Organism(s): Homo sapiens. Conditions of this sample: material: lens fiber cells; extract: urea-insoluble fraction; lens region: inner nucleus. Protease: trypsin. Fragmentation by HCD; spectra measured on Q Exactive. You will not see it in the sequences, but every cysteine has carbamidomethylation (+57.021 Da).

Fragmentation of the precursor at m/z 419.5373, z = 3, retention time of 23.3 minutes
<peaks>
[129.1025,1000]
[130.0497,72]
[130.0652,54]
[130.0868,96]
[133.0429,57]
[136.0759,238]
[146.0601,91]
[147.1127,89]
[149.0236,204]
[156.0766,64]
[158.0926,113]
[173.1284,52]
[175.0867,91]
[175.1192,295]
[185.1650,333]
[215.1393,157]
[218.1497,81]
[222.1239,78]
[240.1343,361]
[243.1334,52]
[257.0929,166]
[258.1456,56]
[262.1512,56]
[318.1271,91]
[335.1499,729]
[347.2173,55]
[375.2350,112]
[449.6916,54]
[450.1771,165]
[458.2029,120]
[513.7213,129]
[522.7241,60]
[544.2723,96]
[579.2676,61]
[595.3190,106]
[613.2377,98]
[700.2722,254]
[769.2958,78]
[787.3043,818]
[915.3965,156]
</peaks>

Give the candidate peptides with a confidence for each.
VLEKSSYDCR
Match confidence: 99%

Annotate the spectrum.
787.30 -> y6, 335.15 -> y2, 240.13 -> internal-EK-H2O, 185.17 -> a2, 175.12 -> y1, 700.27 -> y5, 136.08 -> Y immonium, 450.18 -> y3, 215.14 -> internal-LE-CO, 915.40 -> y7, 513.72 -> y8-H2O²⁺, 458.20 -> y7²⁺, 158.09 -> y1-NH3, 613.24 -> y4, 318.13 -> y2-NH3, 769.30 -> y6-H2O, 579.27 -> y9²⁺, 522.72 -> y8²⁺, 133.04 -> C(cam) immonium, 258.15 -> internal-EK, 449.69 -> y7-NH3²⁺, 243.13 -> internal-LE

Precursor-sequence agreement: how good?
That is an error of +2.7 ppm, since the calculated m/z is 419.5362.